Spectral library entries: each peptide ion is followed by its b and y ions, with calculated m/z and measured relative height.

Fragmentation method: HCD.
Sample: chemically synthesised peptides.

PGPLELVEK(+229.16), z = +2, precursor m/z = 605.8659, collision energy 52
mz 155.081 abund 100 (b2)
mz 252.134 abund 15 (b3)
mz 365.218 abund 5 (b4)
mz 376.276 abund 38 (y1)
mz 494.261 abund 1 (b5)
mz 505.318 abund 26 (y2)
mz 604.387 abund 13 (y3)
mz 717.471 abund 5 (y4)
mz 846.513 abund 2 (y5)

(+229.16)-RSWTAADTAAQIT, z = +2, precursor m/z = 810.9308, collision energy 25
mz 120.066 abund 1 (y1)
mz 233.150 abund 4 (y2)
mz 361.208 abund 2 (y3)
mz 509.269 abund 21 (b7^2)
mz 559.793 abund 3 (b8^2)
mz 595.312 abund 9 (b9^2)
mz 604.330 abund 1 (y6)
mz 630.830 abund 17 (b10^2)
mz 694.860 abund 100 (b11^2)
mz 751.402 abund 45 (b12^2)
mz 902.505 abund 1 (b6)
mz 1017.531 abund 6 (b7)
mz 1118.579 abund 1 (b8)
mz 1189.616 abund 3 (b9)
mz 1260.653 abund 7 (b10)
mz 1388.712 abund 6 (b11)

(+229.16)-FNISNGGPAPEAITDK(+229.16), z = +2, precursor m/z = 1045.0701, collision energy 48
mz 376.276 abund 65 (y1)
mz 377.239 abund 69 (b1)
mz 491.282 abund 100 (b2)
mz 592.350 abund 16 (y3)
mz 604.366 abund 19 (b3)
mz 691.398 abund 11 (b4)
mz 705.434 abund 5 (y4)
mz 776.472 abund 4 (y5)
mz 805.441 abund 9 (b5)
mz 862.462 abund 9 (b6)
mz 905.514 abund 1 (y6)
mz 919.484 abund 12 (b7)
mz 1002.567 abund 4 (y7)
mz 1016.536 abund 2 (b8)
mz 1087.573 abund 1 (b9)

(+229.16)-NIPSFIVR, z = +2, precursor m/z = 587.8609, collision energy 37
mz 175.119 abund 99 (y1)
mz 274.187 abund 9 (y2)
mz 344.213 abund 100 (b1)
mz 387.271 abund 4 (y3)
mz 457.297 abund 85 (b2)
mz 534.340 abund 6 (y4)
mz 621.372 abund 6 (y5)
mz 641.382 abund 41 (b4)
mz 718.425 abund 95 (y6)
mz 788.450 abund 84 (b5)
mz 831.509 abund 26 (y7)
mz 901.534 abund 41 (b6)
mz 1000.603 abund 16 (b7)

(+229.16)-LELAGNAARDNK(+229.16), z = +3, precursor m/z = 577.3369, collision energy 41
mz 343.254 abund 31 (b1)
mz 376.276 abund 100 (y1)
mz 416.746 abund 7 (y5^2)
mz 472.297 abund 68 (b2)
mz 490.319 abund 71 (y2)
mz 563.333 abund 12 (b9^2)
mz 573.315 abund 10 (y9^2)
mz 585.381 abund 56 (b3)
mz 605.346 abund 32 (y3)
mz 620.846 abund 24 (b10^2)
mz 629.857 abund 29 (y10^2)
mz 656.418 abund 36 (b4)
mz 694.378 abund 29 (y11^2)
mz 713.440 abund 27 (b5)
mz 827.482 abund 34 (b6)
mz 898.520 abund 12 (b7)
mz 1145.622 abund 8 (y9)

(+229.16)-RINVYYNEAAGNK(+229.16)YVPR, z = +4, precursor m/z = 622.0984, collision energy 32
mz 272.172 abund 33 (y2)
mz 438.269 abund 67 (b5^2)
mz 519.800 abund 33 (b6^2)
mz 567.335 abund 67 (y8^2)
mz 576.822 abund 67 (b7^2)
mz 602.854 abund 100 (y9^2)
mz 641.343 abund 100 (b8^2)
mz 651.363 abund 33 (b13^3)
mz 667.375 abund 33 (y10^2)
mz 676.862 abund 33 (b9^2)
mz 724.396 abund 67 (y11^2)
mz 805.928 abund 33 (y12^2)

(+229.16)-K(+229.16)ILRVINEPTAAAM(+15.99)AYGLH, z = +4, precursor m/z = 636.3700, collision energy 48
mz 156.077 abund 100 (y1)
mz 269.161 abund 8 (y2)
mz 294.218 abund 5 (b1^2)
mz 323.904 abund 4 (b4^3)
mz 326.182 abund 9 (y3)
mz 350.760 abund 7 (b2^2)
mz 356.927 abund 1 (b5^3)
mz 394.621 abund 1 (b6^3)
mz 407.302 abund 6 (b3^2)
mz 432.636 abund 6 (b7^3)
mz 475.650 abund 12 (b8^3)
mz 485.352 abund 6 (b4^2)
mz 489.246 abund 5 (y4)
mz 508.001 abund 13 (b9^3)
mz 534.887 abund 3 (b5^2)
mz 541.683 abund 9 (b10^3)
mz 560.283 abund 3 (y5)
mz 565.362 abund 5 (b11^3)
mz 587.428 abund 6 (b1)
mz 591.429 abund 3 (b6^2)
mz 648.450 abund 10 (b7^2)
mz 700.512 abund 2 (b2)
mz 712.971 abund 15 (b8^2)
mz 761.498 abund 4 (b9^2)
mz 812.022 abund 8 (b10^2)
mz 813.596 abund 1 (b3)
mz 847.540 abund 5 (b11^2)
mz 883.059 abund 4 (b12^2)
mz 918.577 abund 1 (b13^2)

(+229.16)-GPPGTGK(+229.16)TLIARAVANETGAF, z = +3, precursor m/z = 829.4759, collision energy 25
mz 166.086 abund 60 (y1)
mz 237.123 abund 40 (y2)
mz 287.192 abund 60 (b1)
mz 395.193 abund 40 (y4)
mz 527.326 abund 20 (b7^2)
mz 577.850 abund 40 (b8^2)
mz 634.392 abund 60 (b9^2)
mz 690.934 abund 60 (b10^2)
mz 709.315 abund 20 (y7)
mz 726.453 abund 60 (b11^2)
mz 804.503 abund 40 (b12^2)
mz 889.556 abund 100 (b14^2)
mz 925.075 abund 80 (b15^2)
mz 982.096 abund 40 (b16^2)
mz 1046.618 abund 80 (b17^2)
mz 1097.141 abund 60 (b18^2)
mz 1100.618 abund 60 (y20^2)
mz 1125.652 abund 40 (b19^2)
mz 1161.171 abund 40 (b20^2)

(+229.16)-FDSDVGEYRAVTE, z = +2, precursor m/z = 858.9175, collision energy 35
mz 148.060 abund 3 (y1)
mz 249.108 abund 20 (y2)
mz 377.239 abund 20 (b1)
mz 492.266 abund 67 (b2)
mz 575.315 abund 7 (y5)
mz 579.298 abund 7 (b3)
mz 649.814 abund 33 (b9^2)
mz 685.333 abund 10 (b10^2)
mz 694.325 abund 100 (b4)
mz 734.867 abund 13 (b11^2)
mz 738.378 abund 60 (y6)
mz 785.391 abund 17 (b12^2)
mz 793.393 abund 23 (b5)
mz 924.442 abund 13 (y8)
mz 979.457 abund 53 (b7)
mz 1023.511 abund 63 (y9)
mz 1138.537 abund 3 (y10)
mz 1142.520 abund 7 (b8)
mz 1225.570 abund 30 (y11)
mz 1340.596 abund 10 (y12)

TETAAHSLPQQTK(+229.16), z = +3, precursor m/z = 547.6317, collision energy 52
mz 231.098 abund 52 (b2)
mz 332.145 abund 13 (b3)
mz 376.276 abund 100 (y1)
mz 403.182 abund 6 (b4)
mz 474.219 abund 6 (b5)
mz 477.323 abund 94 (y2)
mz 605.382 abund 28 (y3)
mz 611.278 abund 11 (b6)
mz 698.310 abund 6 (b7)
mz 733.441 abund 9 (y4)
mz 830.493 abund 11 (y5)

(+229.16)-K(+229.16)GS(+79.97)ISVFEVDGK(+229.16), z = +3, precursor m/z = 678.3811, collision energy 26
mz 322.728 abund 7 (b2^2)
mz 376.276 abund 37 (y1)
mz 406.228 abund 21 (b3^2)
mz 433.297 abund 100 (y2)
mz 462.255 abund 4 (y6^2)
mz 462.770 abund 6 (b4^2)
mz 506.286 abund 11 (b5^2)
mz 548.324 abund 84 (y3)
mz 555.820 abund 22 (b6^2)
mz 647.393 abund 62 (y4)
mz 693.875 abund 58 (b8^2)
mz 743.410 abund 27 (b9^2)
mz 776.435 abund 37 (y5)
mz 800.923 abund 32 (b10^2)
mz 923.504 abund 54 (y6)
mz 924.532 abund 23 (b4)
mz 1022.572 abund 17 (y7)
mz 1109.604 abund 12 (y8)
mz 1110.632 abund 6 (b6)
mz 1222.688 abund 8 (y9)